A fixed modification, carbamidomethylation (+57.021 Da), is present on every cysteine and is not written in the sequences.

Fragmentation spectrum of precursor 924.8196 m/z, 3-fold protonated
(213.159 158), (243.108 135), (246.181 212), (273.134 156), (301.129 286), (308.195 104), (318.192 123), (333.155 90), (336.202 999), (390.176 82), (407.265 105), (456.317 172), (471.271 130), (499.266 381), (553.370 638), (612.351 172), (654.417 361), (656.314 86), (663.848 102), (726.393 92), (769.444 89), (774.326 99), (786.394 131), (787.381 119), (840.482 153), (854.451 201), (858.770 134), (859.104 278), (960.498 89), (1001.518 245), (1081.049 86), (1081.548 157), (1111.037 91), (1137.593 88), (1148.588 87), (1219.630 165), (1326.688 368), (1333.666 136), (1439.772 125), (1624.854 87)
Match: VVHYINQFFGQIGGEDKADTPPLVK
Confidence in the match: 0.99
Share of listed intensity explained: 90%; Bond coverage: 16 of 24; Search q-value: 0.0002; From protein: Glycine reductase complex component B subunit gamma (Selenoprotein PB gamma) (COPRO5265_0224, B5Y746); Position in protein: 4-28; Taxon: Coprothermobacter proteolyticus; Observed mass: 2771.437 Da; Stretches of unproven order: G10-Q11, G13-K17, P22-L23, V24-K25
Peak assignments:
(213.159 158) "int LV", (243.108 135) "int NQ", (246.181 212) "y2", (273.134 156) "int HY-CO", (301.129 286) "int HY", (308.195 104) "int PPL", (318.192 123) "b3-H2O", (333.155 90) "int FGQ", (336.202 999) "b3", (390.176 82) "int NQF", (407.265 105) "int PPLV", (456.317 172) "y4", (471.271 130) "a4", (499.266 381) "b4", (553.370 638) "y5", (612.351 172) "b5", (654.417 361) "y6", (656.314 86) "unassigned", (663.848 102) "y13(2+)", (726.393 92) "b6", (769.444 89) "y7", (774.326 99) "unassigned", (786.394 131) "unassigned", (787.381 119) "unassigned", (840.482 153) "y8", (854.451 201) "b7", (858.770 134) "y23(3+)", (859.104 278) "y23(3+) isotope", (960.498 89) "unassigned", (1001.518 245) "b8", (1081.049 86) "y20(2+)", (1081.548 157) "y20(2+) isotope", (1111.037 91) "unassigned", (1137.593 88) "y21(2+)", (1148.588 87) "b9", (1219.630 165) "unassigned", (1326.688 368) "y13", (1333.666 136) "b11", (1439.772 125) "y14", (1624.854 87) "y16"

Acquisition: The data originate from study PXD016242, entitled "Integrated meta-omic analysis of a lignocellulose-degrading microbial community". Recorded for this sample: organism: SEM1b microbial consortium (Ruminiclostridium thermocellum, Coprothermobacter proteolyticus, Methanothermobacter thermautotrophicus and others); material: cells from culture; medium: spruce cellulose medium; time: 13 h. Proteolytic enzyme: trypsin. Fragmentation: HCD; instrument: Q Exactive.